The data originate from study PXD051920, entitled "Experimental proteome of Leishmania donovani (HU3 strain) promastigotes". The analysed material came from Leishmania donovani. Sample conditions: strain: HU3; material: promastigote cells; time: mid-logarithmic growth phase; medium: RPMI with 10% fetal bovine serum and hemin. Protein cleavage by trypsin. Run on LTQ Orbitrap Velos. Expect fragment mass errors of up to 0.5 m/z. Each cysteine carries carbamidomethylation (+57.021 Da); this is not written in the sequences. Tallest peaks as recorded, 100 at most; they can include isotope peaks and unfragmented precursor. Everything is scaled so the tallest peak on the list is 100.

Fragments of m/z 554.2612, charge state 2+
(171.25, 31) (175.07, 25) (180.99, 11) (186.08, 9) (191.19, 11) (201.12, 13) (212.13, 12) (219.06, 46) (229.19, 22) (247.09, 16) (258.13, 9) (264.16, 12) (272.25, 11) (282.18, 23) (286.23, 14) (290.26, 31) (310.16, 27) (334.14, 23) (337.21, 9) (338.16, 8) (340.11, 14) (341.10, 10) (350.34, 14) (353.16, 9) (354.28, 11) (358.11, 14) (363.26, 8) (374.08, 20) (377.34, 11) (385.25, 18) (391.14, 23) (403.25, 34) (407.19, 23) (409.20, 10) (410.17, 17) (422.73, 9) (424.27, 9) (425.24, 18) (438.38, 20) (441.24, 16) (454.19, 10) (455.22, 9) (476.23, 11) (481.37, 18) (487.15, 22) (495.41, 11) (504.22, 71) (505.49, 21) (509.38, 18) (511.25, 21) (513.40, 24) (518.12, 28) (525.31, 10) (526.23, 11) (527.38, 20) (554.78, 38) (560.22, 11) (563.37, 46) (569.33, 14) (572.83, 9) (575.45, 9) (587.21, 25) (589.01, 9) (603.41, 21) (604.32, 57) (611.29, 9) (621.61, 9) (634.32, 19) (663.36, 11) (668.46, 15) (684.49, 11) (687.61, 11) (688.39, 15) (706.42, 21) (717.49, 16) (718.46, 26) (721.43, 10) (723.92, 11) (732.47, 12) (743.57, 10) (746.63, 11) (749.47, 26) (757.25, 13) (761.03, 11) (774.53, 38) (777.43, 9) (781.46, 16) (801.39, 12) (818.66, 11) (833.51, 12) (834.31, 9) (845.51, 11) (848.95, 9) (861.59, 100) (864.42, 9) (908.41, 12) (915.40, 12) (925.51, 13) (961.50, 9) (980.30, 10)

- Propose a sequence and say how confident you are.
  DMSGNVTQQK
How sure: 99%

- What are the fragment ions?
  a2 (219.06) | b2-H2O (229.19) | b2 (247.09) | b3 (334.14) | y3-H2O (385.25) | b4 (391.14) | y3 (403.25) | y4 (504.22) | y5 (603.41) | b6 (604.32) | y6 (717.49) | y7 (774.53) | y8 (861.59) | b9 (961.50)

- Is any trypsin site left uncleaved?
  Missed sites: 0.

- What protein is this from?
  Hypothetical_protein_conserved (CGC20_14150, A0A3S7XA59), residues 17 to 26.

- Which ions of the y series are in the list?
  y3, y4, y5, y6, y7 and y8.